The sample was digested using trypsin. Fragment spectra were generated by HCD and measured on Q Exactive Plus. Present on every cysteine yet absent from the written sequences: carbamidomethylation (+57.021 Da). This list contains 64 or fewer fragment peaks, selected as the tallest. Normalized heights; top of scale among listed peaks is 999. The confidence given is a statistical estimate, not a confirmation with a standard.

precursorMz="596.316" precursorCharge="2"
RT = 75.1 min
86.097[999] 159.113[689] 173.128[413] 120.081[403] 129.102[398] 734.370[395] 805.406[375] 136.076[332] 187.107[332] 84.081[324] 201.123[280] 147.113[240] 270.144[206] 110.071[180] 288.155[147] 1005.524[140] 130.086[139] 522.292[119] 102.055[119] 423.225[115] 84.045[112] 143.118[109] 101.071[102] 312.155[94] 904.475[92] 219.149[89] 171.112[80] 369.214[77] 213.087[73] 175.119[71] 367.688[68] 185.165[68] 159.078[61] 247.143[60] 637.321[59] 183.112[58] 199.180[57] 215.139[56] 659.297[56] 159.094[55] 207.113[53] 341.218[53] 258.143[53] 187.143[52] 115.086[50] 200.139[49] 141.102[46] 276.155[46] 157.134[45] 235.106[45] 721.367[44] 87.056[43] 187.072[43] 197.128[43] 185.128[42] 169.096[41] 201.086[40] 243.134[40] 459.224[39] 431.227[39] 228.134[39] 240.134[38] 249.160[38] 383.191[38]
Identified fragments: [(84.045, "immonium E-18"), (84.081, "immonium K-17"), (102.055, "immonium E"), (120.081, "immonium F"), (129.102, "y1-18"), (130.086, "y1-17"), (143.118, "int(VA-28)"), (147.113, "y1"), (159.113, "a2"), (169.096, "b2-18"), (171.112, "int(VA)"), (173.128, "int(VT-28)"), (183.112, "int(VT-18)"), (187.107, "b2"), (201.123, "int(VT)"), (213.087, "int(PD)"), (219.149, "int(VF-28)"), (247.143, "int(VF)"), (258.143, "y2-18"), (270.144, "b3-18"), (276.155, "y2"), (288.155, "b3"), (312.155, "int(PDV)"), (367.688, "y6^2"), (369.214, "b4-18"), (383.191, "int(VAPD)"), (423.225, "y3"), (459.224, "int(PDVF)"), (522.292, "y4"), (637.321, "y5"), (734.370, "y6"), (805.406, "y7"), (904.475, "y8"), (1005.524, "y9")]
Top hit: SVTVAPDVFEK
Match confidence: near certain, 99%
Mods: none | Elemental formula: C54H86N12O18 | Calculated monoisotopic mass: 1190.6183 Da | Bonds covered: 9 of 10 | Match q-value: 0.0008 | Stretches of unproven order: S1-V2